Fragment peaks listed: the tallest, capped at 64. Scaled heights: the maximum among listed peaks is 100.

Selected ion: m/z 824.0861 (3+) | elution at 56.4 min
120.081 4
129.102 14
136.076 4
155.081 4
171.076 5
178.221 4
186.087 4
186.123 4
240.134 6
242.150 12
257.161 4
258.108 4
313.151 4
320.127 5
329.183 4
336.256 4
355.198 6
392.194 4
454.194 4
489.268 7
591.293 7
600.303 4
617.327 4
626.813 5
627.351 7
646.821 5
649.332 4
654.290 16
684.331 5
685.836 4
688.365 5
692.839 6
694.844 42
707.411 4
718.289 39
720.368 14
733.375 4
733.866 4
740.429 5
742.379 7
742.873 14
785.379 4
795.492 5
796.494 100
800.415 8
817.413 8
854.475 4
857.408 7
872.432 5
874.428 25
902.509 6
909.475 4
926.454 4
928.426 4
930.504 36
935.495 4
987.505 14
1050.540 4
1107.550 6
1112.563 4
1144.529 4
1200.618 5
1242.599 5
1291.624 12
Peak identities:
489.268 y4
617.327 y5
688.365 y6
817.413 y7
874.428 y8
987.505 y9
1200.618 y11
242.150 b2
329.183 b3
800.415 b7
1112.563 b10
600.303 b11^2
692.839 b13^2
742.379 b14^2
857.408 y8-17
392.194 b7-17^2
591.293 b11-18^2
626.813 b12-18^2
684.331 b13-17^2
733.375 b14-18^2
733.866 b14-17^2
258.108 internal-GEA
313.151 internal-PSQ
Sequence: IQSLKDDPSQSANVLGEAQKLND - near certain
PTMs: none
Theoretical neutral mass: 2469.2347 Da
Precursor error: +0.7 ppm
Backbone bonds with an ion: 13 of 22
Protein: Immunoglobulin G-binding protein A (spa, P38507)
Protein positions: 65-87
Taxon: Staphylococcus aureus
Order taken from the database: I1-Q2, L4-D7, P8-Q10, K20-D23

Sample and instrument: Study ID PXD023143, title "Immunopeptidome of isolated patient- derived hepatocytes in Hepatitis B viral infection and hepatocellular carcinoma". The sample derives from Homo sapiens. Sample conditions: extract: HLA-I bound peptides (immunoprecipitation). Peptides analyzed as is, no protease digest. Setup: Orbitrap Fusion Lumos, HCD.